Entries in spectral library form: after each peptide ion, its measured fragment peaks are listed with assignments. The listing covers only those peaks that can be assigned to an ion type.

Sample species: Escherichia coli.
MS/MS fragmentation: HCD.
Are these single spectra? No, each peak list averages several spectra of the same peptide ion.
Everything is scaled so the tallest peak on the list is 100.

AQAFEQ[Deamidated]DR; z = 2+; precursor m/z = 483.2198
ion 84.045: 13 imm E-H2O
ion 101.072: 13 imm Q
ion 102.055: 9 imm E
ion 120.081: 72 imm F
ion 172.108: 6 a2
ion 175.119: 38 y1
ion 183.077: 47 b2-NH3
ion 200.103: 77 b2
ion 271.140: 17 b3
ion 290.146: 16 y2
ion 348.155: 6 y5 2+
ion 419.189: 13 y3
ion 438.696: 12 y7-H2O 2+
ion 547.248: 5 b5
ion 548.232: 21 y4
ion 695.301: 37 y5
ion 766.338: 100 y6
ion 877.370: 15 y7-NH3
Estimated confidence: secure, 99%

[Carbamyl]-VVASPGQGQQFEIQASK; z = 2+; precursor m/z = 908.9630
ion 101.071: 6 imm Q
ion 115.087: 20 a1
ion 120.081: 8 imm F
ion 129.102: 17 y1-H2O
ion 130.086: 8 y1-NH3
ion 143.082: 39 b1
ion 143.117: 4 internal VA-CO
ion 147.113: 13 y1
ion 159.077: 9 internal AS
ion 171.113: 9 internal VA
ion 172.108: 3 internal QA-CO
ion 186.087: 3 internal GQ
ion 200.103: 3 internal QA
ion 214.155: 5 a2
ion 216.134: 3 y2-H2O
ion 234.145: 21 y2
ion 240.133: 6 internal VAS-H2O
ion 242.150: 100 b2
ion 258.145: 18 internal VAS
ion 283.141: 17 internal PGQ
ion 305.182: 24 y3
ion 313.187: 81 b3
ion 340.162: 3 internal PGQG
ion 370.171: 4 internal SPGQ
ion 382.209: 6 b4-H2O
ion 400.219: 14 b4
ion 415.230: 7 y4-H2O
ion 416.215: 9 y4-NH3
ion 433.241: 21 y4
ion 468.220: 7 internal PGQGQ
ion 546.327: 15 y5
ion 596.279: 8 internal PGQGQQ
ion 623.315: 5 y11-H2O 2+
ion 675.368: 11 y6
ion 700.353: 4 y13-H2O 2+
ion 700.844: 18 y13-NH3 2+
ion 709.357: 81 y13 2+
ion 744.358: 5 y14-NH3 2+
ion 752.871: 16 y14 2+
ion 822.437: 16 y7
ion 950.493: 10 y8
ion 1078.549: 4 y9
ion 1135.573: 24 y10
ion 1303.621: 3 y12-NH3
ion 1320.654: 11 y12
ion 1400.687: 6 y13-NH3
ion 1417.711: 50 y13
ion 1504.738: 9 y14
Estimated confidence: secure, 99%

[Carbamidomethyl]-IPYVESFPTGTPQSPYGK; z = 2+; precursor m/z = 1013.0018
ion 143.119: 73 a1
ion 185.094: 12 internal SP
ion 186.126: 4 y2-H2O
ion 204.137: 9 y2
ion 226.121: 4 internal PQ
ion 233.131: 49 internal PY-CO
ion 240.172: 15 a2
ion 261.126: 59 internal PY
ion 268.167: 22 b2
ion 332.163: 14 internal SFP
ion 357.182: 4 internal PTGT
ion 360.196: 22 internal PYV
ion 367.201: 4 y3
ion 431.233: 32 b3
ion 464.254: 41 y4
ion 489.239: 23 internal PYVE
ion 502.310: 5 a4
ion 530.304: 27 b4
ion 533.277: 5 y5-H2O
ion 551.286: 21 y5
ion 573.274: 4 internal PQSPY
ion 576.275: 13 internal PYVES
ion 659.346: 34 b5
ion 723.347: 7 internal PYVESF
ion 728.366: 27 b6-H2O
ion 746.378: 17 b6
ion 758.389: 5 y7-H2O
ion 776.400: 73 y7
ion 875.438: 19 b7-H2O
ion 934.475: 13 y9
ion 1114.564: 10 y11-H2O
ion 1132.572: 100 y11
ion 1279.645: 15 y12
ion 1366.677: 21 y13
ion 1495.723: 18 y14
ion 1594.794: 9 y15
ion 1757.862: 7 y16
ion 1854.923: 10 y17
Estimated confidence: secure, 99%